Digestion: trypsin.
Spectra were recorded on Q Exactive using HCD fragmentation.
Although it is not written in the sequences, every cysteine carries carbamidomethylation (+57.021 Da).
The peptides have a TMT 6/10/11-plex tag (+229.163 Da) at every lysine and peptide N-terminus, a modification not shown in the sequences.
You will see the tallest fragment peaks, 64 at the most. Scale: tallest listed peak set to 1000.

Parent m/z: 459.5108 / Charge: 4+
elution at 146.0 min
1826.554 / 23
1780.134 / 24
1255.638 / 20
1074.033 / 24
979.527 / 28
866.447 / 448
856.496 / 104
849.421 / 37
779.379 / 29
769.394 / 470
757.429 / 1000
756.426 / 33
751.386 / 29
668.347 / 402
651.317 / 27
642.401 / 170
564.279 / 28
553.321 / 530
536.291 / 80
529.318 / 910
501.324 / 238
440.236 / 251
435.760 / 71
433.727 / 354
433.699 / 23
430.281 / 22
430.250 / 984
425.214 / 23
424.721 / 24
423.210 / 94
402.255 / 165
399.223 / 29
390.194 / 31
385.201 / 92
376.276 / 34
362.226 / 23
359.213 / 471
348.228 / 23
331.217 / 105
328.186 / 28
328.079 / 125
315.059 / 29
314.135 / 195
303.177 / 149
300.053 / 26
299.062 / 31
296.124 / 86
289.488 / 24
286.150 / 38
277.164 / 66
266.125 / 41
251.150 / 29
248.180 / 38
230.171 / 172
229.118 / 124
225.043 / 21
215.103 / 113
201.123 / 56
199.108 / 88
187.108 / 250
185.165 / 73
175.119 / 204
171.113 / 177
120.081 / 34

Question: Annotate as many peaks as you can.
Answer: 175.119 y1 +R, 303.177 y2 +Q, 440.236 y3 +H, 553.321 y4 +I, 277.164 y4(2+), 668.347 y5 +D, 769.394 y6 +T, 385.201 y6(2+), 866.447 y7 +P, 433.727 y7(2+), 289.488 y7(3+), 979.527 y8 +I, 359.213 b1 +E, 430.250 b2 +A, 529.318 b3 +V, 642.401 b4 +L, 757.429 b5 +D, 856.496 b6 +V, 286.150 y2-NH3, 423.210 y3-NH3, 536.291 y4-NH3, 651.317 y5-NH3, 751.386 y6-H2O, 849.421 y7-NH3, 424.721 y7-H2O(2+), 425.214 y7-NH3(2+), 331.217 a1, 402.255 a2, 501.324 a3, 171.113 internal AV, 187.108 internal DV-CO, 199.108 internal PT, 201.123 internal LD-CO, 215.103 internal DV, 229.118 internal LD, 251.150 internal IH, 266.125 internal HQ, 296.124 internal PTD-H2O, 314.135 internal PTD, 328.186 internal VLD, 399.223 internal AVLD, 564.279 internal PTDIH, 230.171 tag ion

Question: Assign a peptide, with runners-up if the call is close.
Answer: EAVLDVIPTDIHQR
P(correct): 99%
Other candidates: -

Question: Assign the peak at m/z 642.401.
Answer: m/z 642.401 is assigned as b4, that is, the first 4 residues (EAVL), charge 1+.

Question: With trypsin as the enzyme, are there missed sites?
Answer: None.

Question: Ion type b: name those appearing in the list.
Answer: b1, b2, b3, b4, b5 and b6.